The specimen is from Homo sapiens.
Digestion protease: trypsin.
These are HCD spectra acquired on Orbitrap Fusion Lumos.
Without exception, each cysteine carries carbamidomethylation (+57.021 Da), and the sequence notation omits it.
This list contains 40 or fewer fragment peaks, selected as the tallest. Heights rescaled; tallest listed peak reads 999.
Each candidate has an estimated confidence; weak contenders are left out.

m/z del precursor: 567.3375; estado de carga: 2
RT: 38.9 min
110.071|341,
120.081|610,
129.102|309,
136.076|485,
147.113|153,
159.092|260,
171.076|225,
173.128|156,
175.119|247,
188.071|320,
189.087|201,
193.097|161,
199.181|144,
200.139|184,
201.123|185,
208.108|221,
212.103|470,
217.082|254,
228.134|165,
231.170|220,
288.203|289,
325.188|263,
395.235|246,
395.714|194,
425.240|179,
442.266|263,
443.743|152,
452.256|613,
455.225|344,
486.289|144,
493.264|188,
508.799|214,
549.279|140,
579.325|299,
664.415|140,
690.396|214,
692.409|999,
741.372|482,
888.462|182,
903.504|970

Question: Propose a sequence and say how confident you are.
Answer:
1. KAHEILPNLV (0.99)

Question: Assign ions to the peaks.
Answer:
immonium H	110.071
b2	200.139
y2	231.170
internal LPN	325.188
b7²⁺	395.235
y4-NH3	425.240
y4	442.266
b8-NH3²⁺	443.743
b8²⁺	452.256
b9²⁺	508.799
b5	579.325
a6	664.415
b6	692.409
b8	903.504

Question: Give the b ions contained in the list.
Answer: b2, b5, b6, b7, b8 and b9.